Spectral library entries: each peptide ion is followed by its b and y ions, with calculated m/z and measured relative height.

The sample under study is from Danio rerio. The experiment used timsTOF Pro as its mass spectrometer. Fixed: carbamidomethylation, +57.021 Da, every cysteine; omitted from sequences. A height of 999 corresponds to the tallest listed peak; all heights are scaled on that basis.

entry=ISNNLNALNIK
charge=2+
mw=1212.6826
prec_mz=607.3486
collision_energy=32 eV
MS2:
(260.197, 217) y2
(315.166, 113) b3
(374.240, 320) y3
(429.209, 283) b4
(487.324, 569) y4
(542.293, 220) b5
(558.361, 534) y5
(656.336, 79) b6
(672.404, 999) y6
(727.373, 138) b7
(785.488, 471) y7
(840.457, 88) b8
(899.531, 151) y8
(954.500, 72) b9
(1013.574, 330) y9
(1067.584, 31) b10
(1100.606, 339) y10
END

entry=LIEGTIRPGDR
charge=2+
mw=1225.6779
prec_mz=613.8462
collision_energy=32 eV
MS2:
(290.146, 94) y2
(356.218, 458) b3
(444.220, 999) y4
(514.287, 281) b5
(600.321, 791) y5
(627.371, 479) b6
(713.405, 260) y6
(783.472, 583) b7
(814.453, 697) y7
(871.474, 458) y8
(1000.517, 125) y9
(1052.573, 427) b10
END

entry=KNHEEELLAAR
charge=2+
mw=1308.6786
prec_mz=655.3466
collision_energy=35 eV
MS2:
(243.145, 545) b2
(246.156, 763) y2
(317.193, 745) y3
(380.204, 436) b3
(430.277, 454) y4
(509.247, 200) b4
(543.361, 999) y5
(638.289, 963) b5
(672.404, 581) y6
(767.332, 618) b6
(801.446, 418) y7
(880.416, 581) b7
(930.489, 708) y8
(993.500, 400) b8
(1067.548, 400) y9
(1181.591, 599) y10
END

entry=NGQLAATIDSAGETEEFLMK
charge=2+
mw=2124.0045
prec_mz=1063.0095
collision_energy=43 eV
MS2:
(278.153, 584) y2
(300.130, 452) b3
(391.237, 547) y3
(413.214, 698) b4
(484.251, 754) b5
(538.306, 528) y4
(555.289, 942) b6
(656.336, 377) b7
(667.348, 207) y5
(769.420, 170) b8
(884.447, 999) b9
(897.439, 415) y7
(971.479, 207) b10
(1026.481, 170) y8
(1042.516, 189) b11
(1083.503, 792) y9
(1099.538, 603) b12
(1154.540, 434) y10
(1241.572, 452) y11
(1356.599, 170) y12
(1570.730, 207) y14
END

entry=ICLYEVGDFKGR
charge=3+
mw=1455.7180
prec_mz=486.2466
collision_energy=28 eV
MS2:
(232.140, 749) y2
(274.122, 250) b2
(340.180, 427) y6(2+)
(360.235, 603) y3
(387.206, 500) b3
(389.714, 146) y7(2+)
(454.235, 614) y8(2+)
(507.304, 614) y4
(535.767, 999) y9(2+)
(592.309, 94) y10(2+)
(613.300, 291) b10(2+)
(622.331, 500) y5
(672.324, 541) y11(2+)
(679.312, 552) b5
(679.352, 385) y6
(778.380, 562) b6
(778.421, 656) y7
(907.463, 500) y8
(1070.526, 219) y9
END

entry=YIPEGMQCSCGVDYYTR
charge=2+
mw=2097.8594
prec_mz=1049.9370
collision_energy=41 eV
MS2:
(276.167, 856) y2
(277.155, 777) b2
(374.207, 634) b3
(439.230, 951) y3
(503.250, 602) b4
(560.271, 333) b5
(602.293, 999) y4
(717.320, 428) y5
(819.371, 666) b7
(873.410, 380) y7
(979.401, 587) b8
(1120.473, 301) y9
END

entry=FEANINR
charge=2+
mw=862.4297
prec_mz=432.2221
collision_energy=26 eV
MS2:
(277.118, 59) b2
(348.155, 26) b3
(402.246, 133) y3
(462.198, 89) b4
(516.289, 135) y4
(575.282, 40) b5
(587.326, 999) y5
(716.369, 333) y6
END

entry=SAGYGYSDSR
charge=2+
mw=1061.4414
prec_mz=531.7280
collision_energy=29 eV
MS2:
(262.151, 533) y2
(379.161, 866) b4
(464.210, 999) y4
(627.273, 200) y5
(684.295, 799) y6
(847.358, 910) y7
(904.380, 289) y8
END

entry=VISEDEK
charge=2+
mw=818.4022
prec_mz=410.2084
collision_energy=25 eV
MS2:
(213.160, 427) b2
(276.155, 999) y2
(300.192, 281) b3
(391.182, 348) y3
(520.225, 438) y4
(607.257, 786) y5
(720.341, 629) y6
END

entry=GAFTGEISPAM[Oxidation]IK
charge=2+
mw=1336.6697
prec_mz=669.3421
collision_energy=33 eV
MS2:
(260.197, 306) y2
(276.134, 495) b3
(377.182, 999) b4
(407.232, 495) y3
(434.203, 180) b5
(478.269, 414) y4
(563.246, 378) b6
(575.322, 999) y5
(662.354, 837) y6
(676.330, 189) b7
(763.362, 207) b8
(775.438, 531) y7
(904.481, 279) y8
(961.502, 432) y9
(1062.550, 90) y10
(1078.487, 99) b11
END

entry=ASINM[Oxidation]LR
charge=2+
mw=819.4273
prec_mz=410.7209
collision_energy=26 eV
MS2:
(272.160, 374) b3
(288.203, 69) y2
(435.238, 595) y3
(533.239, 488) b5
(549.281, 999) y4
(646.323, 267) b6
(662.365, 435) y5
(749.397, 153) y6
END

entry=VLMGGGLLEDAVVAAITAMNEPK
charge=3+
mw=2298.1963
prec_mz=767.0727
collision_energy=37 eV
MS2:
(213.160, 292) b2
(244.166, 87) y2
(344.200, 157) b3
(373.208, 39) y3
(452.234, 131) y8(2+)
(458.243, 166) b5
(487.251, 188) y4
(515.265, 270) b6
(572.805, 144) y11(2+)
(618.292, 331) y5
(628.349, 297) b7
(689.329, 214) y6
(741.433, 183) b8
(790.376, 999) y7
(870.475, 105) b9
(903.460, 253) y8
(974.498, 118) y9
(985.502, 175) b10
(1045.535, 279) y10
(1056.539, 231) b11
(1144.603, 196) y11
(1155.608, 284) b12
(1243.672, 170) y12
(1254.676, 44) b13
END

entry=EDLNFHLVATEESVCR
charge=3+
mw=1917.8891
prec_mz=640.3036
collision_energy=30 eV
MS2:
(325.650, 909) y5(2+)
(335.150, 999) y2
(358.161, 333) b3
(434.218, 666) y3
(435.211, 525) b7(2+)
(440.695, 602) y7(2+)
(472.204, 653) b4
(476.214, 512) y8(2+)
(520.264, 538) b9(2+)
(521.250, 973) y4
(570.788, 307) b10(2+)
(619.272, 295) b5
(650.293, 730) y5
(650.819, 512) y11(2+)
(724.354, 730) y12(2+)
(756.331, 551) b6
(779.335, 628) y6
(781.375, 653) y13(2+)
(837.917, 563) y14(2+)
(869.415, 666) b7
(880.383, 717) y7
(895.431, 128) y15(2+)
(951.420, 768) y8
(968.484, 115) b8
(1039.521, 628) b9
(1050.488, 538) y9
END